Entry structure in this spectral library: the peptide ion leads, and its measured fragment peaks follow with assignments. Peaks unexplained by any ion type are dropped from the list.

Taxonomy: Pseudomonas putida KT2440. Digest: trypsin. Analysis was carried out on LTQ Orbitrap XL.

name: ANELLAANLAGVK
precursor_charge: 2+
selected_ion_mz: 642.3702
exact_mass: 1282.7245
masses: [147.113, 169.061, 186.087, 244.093, 298.103, 303.202, 315.130, 357.176, 374.239, 411.187, 428.214, 601.368, 672.404, 743.441, 856.526, 969.613]
heights: [10, 21, 74, 8, 25, 12, 94, 11, 8, 22, 24, 11, 45, 100, 83, 26]
annotation: ["y1", "b2-NH3", "b2", "NE internal", "b3-NH3", "y3", "b3", "NEL internal", "y4", "b4-NH3", "b4", "y6", "y7", "y8", "y9", "y10"]
Chance of being right: 0.99